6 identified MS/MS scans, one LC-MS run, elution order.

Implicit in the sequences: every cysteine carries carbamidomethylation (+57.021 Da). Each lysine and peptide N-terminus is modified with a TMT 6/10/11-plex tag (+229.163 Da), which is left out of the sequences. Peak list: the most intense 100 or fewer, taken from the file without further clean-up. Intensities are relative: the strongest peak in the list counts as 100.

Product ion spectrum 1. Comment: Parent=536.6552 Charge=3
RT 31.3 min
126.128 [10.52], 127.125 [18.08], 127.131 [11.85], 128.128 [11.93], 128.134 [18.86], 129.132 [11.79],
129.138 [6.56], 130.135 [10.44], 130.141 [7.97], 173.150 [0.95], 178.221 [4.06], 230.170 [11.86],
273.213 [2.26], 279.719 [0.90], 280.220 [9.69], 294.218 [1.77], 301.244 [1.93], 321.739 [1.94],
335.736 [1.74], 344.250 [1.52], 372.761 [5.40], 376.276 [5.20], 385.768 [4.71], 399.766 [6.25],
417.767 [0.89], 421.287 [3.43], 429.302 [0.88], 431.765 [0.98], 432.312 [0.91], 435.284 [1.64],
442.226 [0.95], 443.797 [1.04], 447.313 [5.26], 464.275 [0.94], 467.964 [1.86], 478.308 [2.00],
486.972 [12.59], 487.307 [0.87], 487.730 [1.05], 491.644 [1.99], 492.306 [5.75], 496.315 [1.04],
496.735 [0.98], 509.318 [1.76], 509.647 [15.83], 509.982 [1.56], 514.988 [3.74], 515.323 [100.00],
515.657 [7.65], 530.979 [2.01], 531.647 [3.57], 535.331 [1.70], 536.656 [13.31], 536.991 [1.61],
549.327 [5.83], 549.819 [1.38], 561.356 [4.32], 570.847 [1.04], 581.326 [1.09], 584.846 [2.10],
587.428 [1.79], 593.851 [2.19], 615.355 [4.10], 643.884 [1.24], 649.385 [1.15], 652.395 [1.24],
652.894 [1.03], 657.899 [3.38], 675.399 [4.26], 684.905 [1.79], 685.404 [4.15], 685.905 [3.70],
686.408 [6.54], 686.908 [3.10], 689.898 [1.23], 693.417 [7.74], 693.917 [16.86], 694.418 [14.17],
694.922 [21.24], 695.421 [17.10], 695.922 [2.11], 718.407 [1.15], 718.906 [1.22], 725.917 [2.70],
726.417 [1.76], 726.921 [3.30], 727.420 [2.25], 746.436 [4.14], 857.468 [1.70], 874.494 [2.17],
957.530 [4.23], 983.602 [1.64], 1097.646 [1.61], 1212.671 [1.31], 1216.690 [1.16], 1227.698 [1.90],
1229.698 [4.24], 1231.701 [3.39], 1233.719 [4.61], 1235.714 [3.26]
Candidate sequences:
- KM[+15.9949]QANNAK: 90%
Elemental formula: C60[13C]12H125N16[15N]3O19S
Calculated mass: 1606.9433 Da
Bond coverage: 7 of 7
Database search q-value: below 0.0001
Protein: Large ribosomal subunit protein eL29 (Rpl29, P47915)
Residues whose order the peaks leave open: none
Matched peaks: 126.13 [tag reporter], 127.13 [tag reporter], 127.13 [tag reporter], 128.13 [tag reporter], 128.13 [tag reporter], 129.13 [tag reporter], 129.14 [tag reporter], 130.14 [tag reporter], 130.14 [tag reporter], 230.17 [tag ion], 294.22 [b1 2+], 376.28 [y1], 429.30 [y2-H2O], 431.77 [b3 2+], 447.31 [y2], 515.32 [p-CH4SO 3+], 515.66 [p-CH4SO 3+ isotope], 530.98 [p-NH3 3+], 536.66 [p 3+], 536.99 [p 3+ isotope], 561.36 [y3], 581.33 [b6 2+], 587.43 [b1], 675.40 [y4], 746.44 [y5], 857.47 [y6-NH3], 874.49 [y6], 957.53 [y7-CH4SO], 983.60 [b5-CH4SO], 1097.65 [b6-CH4SO]

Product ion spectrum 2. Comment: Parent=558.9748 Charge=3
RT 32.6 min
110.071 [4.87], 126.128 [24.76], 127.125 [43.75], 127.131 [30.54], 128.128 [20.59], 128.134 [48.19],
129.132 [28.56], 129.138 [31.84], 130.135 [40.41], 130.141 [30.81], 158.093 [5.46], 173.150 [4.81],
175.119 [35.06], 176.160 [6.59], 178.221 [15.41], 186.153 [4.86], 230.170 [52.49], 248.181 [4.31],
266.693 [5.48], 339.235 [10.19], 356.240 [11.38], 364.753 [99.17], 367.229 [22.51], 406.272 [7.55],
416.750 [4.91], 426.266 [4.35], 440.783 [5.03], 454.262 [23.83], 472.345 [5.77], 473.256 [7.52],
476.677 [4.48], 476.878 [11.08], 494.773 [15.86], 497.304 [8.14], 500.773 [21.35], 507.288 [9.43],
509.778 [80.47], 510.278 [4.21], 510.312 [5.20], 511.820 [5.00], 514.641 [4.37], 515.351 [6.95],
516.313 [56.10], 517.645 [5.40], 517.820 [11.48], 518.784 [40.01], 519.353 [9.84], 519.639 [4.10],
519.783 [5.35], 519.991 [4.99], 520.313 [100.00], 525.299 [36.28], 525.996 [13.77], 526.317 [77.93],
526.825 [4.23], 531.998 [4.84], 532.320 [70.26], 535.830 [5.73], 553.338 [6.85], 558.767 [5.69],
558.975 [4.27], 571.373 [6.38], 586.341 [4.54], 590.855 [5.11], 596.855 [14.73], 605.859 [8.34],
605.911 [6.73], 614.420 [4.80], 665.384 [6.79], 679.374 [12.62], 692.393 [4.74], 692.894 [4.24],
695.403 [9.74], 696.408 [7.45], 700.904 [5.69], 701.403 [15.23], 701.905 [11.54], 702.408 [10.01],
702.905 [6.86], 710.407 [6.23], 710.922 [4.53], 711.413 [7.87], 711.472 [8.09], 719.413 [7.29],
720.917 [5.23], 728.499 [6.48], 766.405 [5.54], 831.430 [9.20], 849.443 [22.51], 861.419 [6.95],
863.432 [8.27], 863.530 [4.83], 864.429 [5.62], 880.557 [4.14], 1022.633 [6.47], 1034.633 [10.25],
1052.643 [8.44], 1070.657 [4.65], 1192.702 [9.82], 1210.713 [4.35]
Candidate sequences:
- HSAPGST[+79.9663]PVKR: 99%
Elemental formula: C64[13C]8H122N19[15N]2O22P
Calculated mass: 1673.9020 Da
Bond coverage: 8 of 10
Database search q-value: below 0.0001
Protein: DNA polymerase epsilon catalytic subunit A (Pole, Q9WVF7)
Residues whose order the peaks leave open: P4-G5, P8-V9
Matched peaks: 110.07 [immonium H], 126.13 [tag reporter], 127.13 [tag reporter], 127.13 [tag reporter], 128.13 [tag reporter], 128.13 [tag reporter], 129.13 [tag reporter], 129.14 [tag reporter], 130.14 [tag reporter], 130.14 [tag reporter], 158.09 [y1-NH3], 175.12 [y1], 230.17 [tag ion], 266.69 [y2 2+], 339.24 [a1], 356.24 [y4-NH3 2+], 364.75 [y4 2+], 367.23 [b1], 406.27 [y5-H3PO4 2+], 426.27 [a2], 454.26 [b2], 497.30 [a3], 507.29 [b3-H2O], 515.35 [y2-NH3], 525.30 [b3], 526.32 [p-H3PO4 3+], 558.98 [p 3+], 605.86 [y10-H3PO4 2+], 614.42 [y3-NH3], 679.37 [b5], 711.47 [y4-NH3], 728.50 [y4], 766.41 [b6], 849.44 [b7-H3PO4], 1052.64 [y8-H3PO4], 1210.71 [y10-H3PO4]

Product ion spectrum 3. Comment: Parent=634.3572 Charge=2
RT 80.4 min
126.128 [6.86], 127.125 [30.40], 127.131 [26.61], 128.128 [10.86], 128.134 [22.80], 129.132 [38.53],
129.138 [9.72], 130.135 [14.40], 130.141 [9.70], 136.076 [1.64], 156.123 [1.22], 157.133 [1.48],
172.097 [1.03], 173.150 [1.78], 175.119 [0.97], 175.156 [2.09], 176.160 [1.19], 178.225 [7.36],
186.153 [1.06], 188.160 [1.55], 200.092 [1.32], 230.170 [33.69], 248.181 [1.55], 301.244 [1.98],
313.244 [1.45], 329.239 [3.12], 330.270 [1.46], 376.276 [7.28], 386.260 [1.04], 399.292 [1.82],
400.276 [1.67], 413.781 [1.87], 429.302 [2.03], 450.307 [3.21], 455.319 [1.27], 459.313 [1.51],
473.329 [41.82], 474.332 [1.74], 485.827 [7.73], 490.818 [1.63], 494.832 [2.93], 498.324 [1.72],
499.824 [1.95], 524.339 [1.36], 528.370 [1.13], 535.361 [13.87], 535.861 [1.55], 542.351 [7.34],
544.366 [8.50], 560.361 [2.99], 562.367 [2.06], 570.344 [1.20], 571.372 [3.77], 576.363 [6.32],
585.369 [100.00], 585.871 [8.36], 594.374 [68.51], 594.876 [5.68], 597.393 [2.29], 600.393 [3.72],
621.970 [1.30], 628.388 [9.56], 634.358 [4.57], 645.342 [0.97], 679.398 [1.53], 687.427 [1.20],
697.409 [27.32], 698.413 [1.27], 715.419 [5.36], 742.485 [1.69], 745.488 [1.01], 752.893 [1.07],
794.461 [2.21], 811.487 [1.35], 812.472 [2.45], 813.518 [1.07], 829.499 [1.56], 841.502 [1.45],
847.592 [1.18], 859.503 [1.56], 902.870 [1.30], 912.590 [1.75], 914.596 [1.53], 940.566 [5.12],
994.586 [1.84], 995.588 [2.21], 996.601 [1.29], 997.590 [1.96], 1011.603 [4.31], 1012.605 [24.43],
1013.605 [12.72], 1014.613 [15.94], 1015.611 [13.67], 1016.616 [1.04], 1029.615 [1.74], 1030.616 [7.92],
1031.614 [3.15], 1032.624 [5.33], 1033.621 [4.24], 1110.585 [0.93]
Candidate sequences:
- VLGES[+79.9663]PK: 95%
Elemental formula: C48[13C]8H97N10[15N]2O18P
Calculated mass: 1266.6990 Da
Bond coverage: 4 of 6
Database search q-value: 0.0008
Protein: Agrin (Agrn, A2ASQ1)
Residues whose order the peaks leave open: L2-E4
Matched peaks: 126.13 [tag reporter], 127.13 [tag reporter], 127.13 [tag reporter], 128.13 [tag reporter], 128.13 [tag reporter], 129.13 [tag reporter], 129.14 [tag reporter], 130.14 [tag reporter], 130.14 [tag reporter], 230.17 [tag ion], 301.24 [a1], 329.24 [b1], 376.28 [y1], 455.32 [y2-H2O], 473.33 [y2], 474.33 [y2 isotope], 542.35 [y3-H3PO4], 585.37 [p-H3PO4 2+], 585.87 [p-H3PO4 2+ isotope], 600.39 [a4], 628.39 [b4], 634.36 [p 2+], 697.41 [b5-H3PO4], 698.41 [b5-H3PO4 isotope], 794.46 [b6-H3PO4], 841.50 [y6-H3PO4]

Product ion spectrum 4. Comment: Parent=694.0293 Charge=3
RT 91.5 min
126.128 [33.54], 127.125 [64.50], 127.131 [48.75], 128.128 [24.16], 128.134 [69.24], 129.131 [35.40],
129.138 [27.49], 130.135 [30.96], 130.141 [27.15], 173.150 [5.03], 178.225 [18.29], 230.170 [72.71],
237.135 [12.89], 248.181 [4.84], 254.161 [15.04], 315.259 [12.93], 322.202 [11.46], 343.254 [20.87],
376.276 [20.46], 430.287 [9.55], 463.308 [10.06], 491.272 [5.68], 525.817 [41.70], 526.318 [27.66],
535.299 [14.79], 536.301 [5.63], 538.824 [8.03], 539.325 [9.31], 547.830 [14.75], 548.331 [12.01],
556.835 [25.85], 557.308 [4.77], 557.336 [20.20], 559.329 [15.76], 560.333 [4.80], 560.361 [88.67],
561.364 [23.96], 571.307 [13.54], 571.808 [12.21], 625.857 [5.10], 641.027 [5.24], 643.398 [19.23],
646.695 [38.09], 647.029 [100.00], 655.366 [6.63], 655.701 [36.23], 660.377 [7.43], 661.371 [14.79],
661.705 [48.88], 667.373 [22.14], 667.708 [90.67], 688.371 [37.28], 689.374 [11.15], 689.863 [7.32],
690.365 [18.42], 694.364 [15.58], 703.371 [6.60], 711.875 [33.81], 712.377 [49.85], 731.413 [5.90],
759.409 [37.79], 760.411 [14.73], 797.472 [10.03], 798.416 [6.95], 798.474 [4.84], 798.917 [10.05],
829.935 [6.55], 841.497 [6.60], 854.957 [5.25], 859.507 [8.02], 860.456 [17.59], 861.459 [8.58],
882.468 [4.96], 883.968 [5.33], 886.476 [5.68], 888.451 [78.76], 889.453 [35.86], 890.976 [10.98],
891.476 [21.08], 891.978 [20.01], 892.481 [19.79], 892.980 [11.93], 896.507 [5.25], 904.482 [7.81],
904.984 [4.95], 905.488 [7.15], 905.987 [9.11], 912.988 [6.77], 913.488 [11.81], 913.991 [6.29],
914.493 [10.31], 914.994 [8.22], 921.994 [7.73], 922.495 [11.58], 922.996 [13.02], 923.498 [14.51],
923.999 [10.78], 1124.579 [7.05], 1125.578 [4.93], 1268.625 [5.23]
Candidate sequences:
- LSEEAEPRPTT[+79.9663]PSK: 99%
Elemental formula: C81[13C]8H149N20[15N]2O32P
Calculated mass: 2079.0655 Da
Bond coverage: 10 of 13
Protein: Serine/threonine-protein kinase 10 (Stk10, O55098)
Residues whose order the peaks leave open: P7-R8, P9-T11
Matched peaks: 126.13 [tag reporter], 127.13 [tag reporter], 127.13 [tag reporter], 128.13 [tag reporter], 128.13 [tag reporter], 129.13 [tag reporter], 129.14 [tag reporter], 130.14 [tag reporter], 130.14 [tag reporter], 230.17 [tag ion], 315.26 [a1], 322.20 [y4-H3PO4 2+], 343.25 [b1], 376.28 [y1], 430.29 [b2], 463.31 [y2], 547.83 [y8-H3PO4 2+], 548.33 [y8-H3PO4 2+ isotope], 559.33 [b3], 560.33 [b3 isotope], 560.36 [y3], 561.36 [y3 isotope], 571.31 [b8 2+], 571.81 [b8 2+ isotope], 643.40 [y4-H3PO4], 660.38 [a4], 661.37 [p-H3PO4 3+], 688.37 [b4], 689.37 [b4 isotope], 711.88 [b11-H3PO4 2+], 712.38 [b11-H3PO4 2+ isotope], 731.41 [a5], 759.41 [b5], 760.41 [b5 isotope], 841.50 [y6-H3PO4], 860.46 [a6], 861.46 [a6 isotope], 888.45 [b6], 889.45 [b6 isotope], 1124.58 [b8-NH3], 1125.58 [b8-NH3 isotope]

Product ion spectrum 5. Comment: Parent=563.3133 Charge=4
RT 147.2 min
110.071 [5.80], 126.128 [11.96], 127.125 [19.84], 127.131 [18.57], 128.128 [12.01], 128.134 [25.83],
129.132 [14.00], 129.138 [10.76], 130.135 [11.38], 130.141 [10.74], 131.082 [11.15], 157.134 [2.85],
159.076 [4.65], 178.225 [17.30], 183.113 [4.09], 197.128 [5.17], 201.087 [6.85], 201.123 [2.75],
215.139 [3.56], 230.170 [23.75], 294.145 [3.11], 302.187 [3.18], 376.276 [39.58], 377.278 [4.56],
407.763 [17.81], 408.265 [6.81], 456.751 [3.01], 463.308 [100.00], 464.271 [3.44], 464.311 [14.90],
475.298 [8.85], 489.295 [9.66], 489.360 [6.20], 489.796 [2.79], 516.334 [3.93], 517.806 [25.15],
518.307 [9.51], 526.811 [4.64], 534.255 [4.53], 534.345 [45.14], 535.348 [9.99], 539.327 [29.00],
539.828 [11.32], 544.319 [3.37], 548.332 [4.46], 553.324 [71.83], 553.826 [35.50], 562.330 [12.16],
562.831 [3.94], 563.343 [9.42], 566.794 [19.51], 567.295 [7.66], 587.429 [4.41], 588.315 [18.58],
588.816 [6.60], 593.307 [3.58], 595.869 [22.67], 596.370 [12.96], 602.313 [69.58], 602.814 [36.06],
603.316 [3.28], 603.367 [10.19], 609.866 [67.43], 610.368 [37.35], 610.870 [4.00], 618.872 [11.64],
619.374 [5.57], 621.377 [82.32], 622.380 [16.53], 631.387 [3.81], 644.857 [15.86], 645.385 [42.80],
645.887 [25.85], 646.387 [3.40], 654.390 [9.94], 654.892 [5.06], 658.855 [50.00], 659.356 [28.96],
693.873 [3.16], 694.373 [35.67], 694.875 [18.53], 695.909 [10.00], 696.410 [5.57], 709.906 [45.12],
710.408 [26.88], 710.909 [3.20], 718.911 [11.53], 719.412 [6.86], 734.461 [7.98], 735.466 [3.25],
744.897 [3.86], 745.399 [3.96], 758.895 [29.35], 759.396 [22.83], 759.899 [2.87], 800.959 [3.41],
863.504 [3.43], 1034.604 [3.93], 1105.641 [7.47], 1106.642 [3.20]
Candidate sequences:
- KTGS[+79.9663]YGALAEISASK: 90%
- KT[+79.9663]GSYGALAEISASK: 5%
Positional isomers that this scan does not fully resolve.
Elemental formula: C88[13C]12H168N20[15N]3O32P
Calculated mass: 2249.2277 Da
Bond coverage: 11 of 14
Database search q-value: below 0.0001
Protein: Protein phosphatase 1 regulatory subunit 12A (Ppp1r12a, Q9DBR7)
Residues whose order the peaks leave open: T2-S4, Y5-G6
Matched peaks for the first candidate: 126.13 [tag reporter], 127.13 [tag reporter], 127.13 [tag reporter], 128.13 [tag reporter], 128.13 [tag reporter], 129.13 [tag reporter], 129.14 [tag reporter], 130.14 [tag reporter], 130.14 [tag reporter], 131.08 [TG-CO internal], 159.08 [TG internal], 183.11 [IS-H2O internal], 201.09 [AE internal], 201.12 [IS internal], 230.17 [tag ion], 302.19 [y4-H2O 2+], 376.28 [y1], 377.28 [y1 isotope], 407.76 [b4-H3PO4 2+], 408.27 [b4-H3PO4 2+ isotope], 456.75 [b4 2+], 463.31 [y2], 464.31 [y2 isotope], 489.30 [b5-H3PO4 2+], 489.80 [b5-H3PO4 2+ isotope], 516.33 [y3-H2O], 517.81 [b6-H3PO4 2+], 518.31 [b6-H3PO4 2+ isotope], 534.35 [y3], 535.35 [y3 isotope], 553.32 [b7-H3PO4 2+], 553.83 [b7-H3PO4 2+ isotope], 566.79 [b6 2+], 567.30 [b6 2+ isotope], 587.43 [b1], 593.31 [b7-H2O 2+], 602.31 [b7 2+], 602.81 [b7 2+ isotope], 603.32 [b7 2+ 2nd isotope], 603.37 [y4-H2O], 609.87 [b8-H3PO4 2+], 610.37 [b8-H3PO4 2+ isotope], 610.87 [b8-H3PO4 2+ 2nd isotope], 621.38 [y4], 622.38 [y4 isotope], 645.39 [b9-H3PO4 2+], 645.89 [b9-H3PO4 2+ isotope], 646.39 [b9-H3PO4 2+ 2nd isotope], 658.86 [b8 2+], 659.36 [b8 2+ isotope], 694.37 [b9 2+], 694.88 [b9 2+ isotope], 709.91 [b10-H3PO4 2+], 710.41 [b10-H3PO4 2+ isotope], 710.91 [b10-H3PO4 2+ 2nd isotope], 734.46 [y5], 735.47 [y5 isotope], 758.90 [b10 2+], 759.40 [b10 2+ isotope], 759.90 [b10 2+ 2nd isotope], 863.50 [y6], 1034.60 [b6-H3PO4], 1105.64 [b7-H3PO4], 1106.64 [b7-H3PO4 isotope]

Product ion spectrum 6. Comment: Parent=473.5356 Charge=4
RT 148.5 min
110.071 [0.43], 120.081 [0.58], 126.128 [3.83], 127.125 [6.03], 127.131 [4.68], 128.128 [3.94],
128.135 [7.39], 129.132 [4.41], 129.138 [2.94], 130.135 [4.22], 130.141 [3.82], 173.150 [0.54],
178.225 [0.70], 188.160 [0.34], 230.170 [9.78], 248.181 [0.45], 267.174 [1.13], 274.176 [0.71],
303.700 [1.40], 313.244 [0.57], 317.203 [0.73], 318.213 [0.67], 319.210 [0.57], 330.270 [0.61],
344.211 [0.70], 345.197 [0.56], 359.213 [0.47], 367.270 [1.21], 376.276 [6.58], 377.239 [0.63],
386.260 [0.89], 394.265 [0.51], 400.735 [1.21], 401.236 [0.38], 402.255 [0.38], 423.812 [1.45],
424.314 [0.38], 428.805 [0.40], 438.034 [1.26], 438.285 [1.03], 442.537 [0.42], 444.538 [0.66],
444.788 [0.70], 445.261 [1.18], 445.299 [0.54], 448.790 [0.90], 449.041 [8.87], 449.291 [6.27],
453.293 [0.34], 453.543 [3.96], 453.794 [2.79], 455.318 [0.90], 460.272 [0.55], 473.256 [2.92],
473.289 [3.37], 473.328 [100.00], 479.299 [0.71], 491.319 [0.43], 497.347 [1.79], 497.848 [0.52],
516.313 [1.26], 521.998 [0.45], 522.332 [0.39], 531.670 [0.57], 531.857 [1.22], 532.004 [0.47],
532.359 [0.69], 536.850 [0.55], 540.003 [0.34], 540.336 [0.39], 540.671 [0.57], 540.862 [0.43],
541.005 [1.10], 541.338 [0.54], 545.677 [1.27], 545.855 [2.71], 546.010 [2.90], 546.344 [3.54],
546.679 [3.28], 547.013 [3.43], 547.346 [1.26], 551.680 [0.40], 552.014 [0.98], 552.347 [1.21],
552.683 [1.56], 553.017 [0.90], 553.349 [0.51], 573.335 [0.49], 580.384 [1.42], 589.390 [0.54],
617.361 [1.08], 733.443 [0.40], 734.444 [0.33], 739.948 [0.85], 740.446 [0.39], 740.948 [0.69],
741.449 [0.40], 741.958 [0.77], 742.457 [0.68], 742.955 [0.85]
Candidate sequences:
- FRTPS[+79.9663]FLKK: 85%
- FRT[+79.9663]PSFLKK: 10%
Positional isomers that this scan does not fully resolve.
Elemental formula: C78[13C]12H147N17[15N]3O21P
Calculated mass: 1890.1101 Da
Bond coverage: 6 of 8
Residues whose order the peaks leave open: T3-S5
Matched peaks for the first candidate: 120.08 [immonium F], 126.13 [tag reporter], 127.13 [tag reporter], 127.13 [tag reporter], 128.13 [tag reporter], 128.14 [tag reporter], 129.13 [tag reporter], 129.14 [tag reporter], 130.14 [tag reporter], 130.14 [tag reporter], 230.17 [tag ion], 267.17 [b2 2+], 367.27 [y2 2+], 376.28 [y1], 377.24 [b1], 400.74 [b5-H3PO4 2+], 401.24 [b5-H3PO4 2+ isotope], 423.81 [y3 2+], 424.31 [y3 2+ isotope], 449.04 [p-H3PO4 4+], 449.29 [p-H3PO4 4+ isotope], 497.35 [y4 2+], 497.85 [y4 2+ isotope], 516.31 [b2-NH3], 531.86 [y5-H3PO4 2+], 532.36 [y5-H3PO4 2+ isotope], 580.38 [y6-H3PO4 2+], 617.36 [b3-NH3]

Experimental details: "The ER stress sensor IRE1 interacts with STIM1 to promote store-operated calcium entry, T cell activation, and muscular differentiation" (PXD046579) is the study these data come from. Species sampled: Mus musculus. The sample: strain: mouse embryonic fibroblasts; material: cells; medium: 25 mM glucose medium; extract: Fe-NTA phosphopeptide enrichment; mixed genotypes: IRE1 knockout and IRE1 knockout with IRE1-HA re-expression. The peptides come from proteins digested with trypsin. Peptides were fragmented with HCD and the spectra were recorded on Orbitrap Fusion Lumos.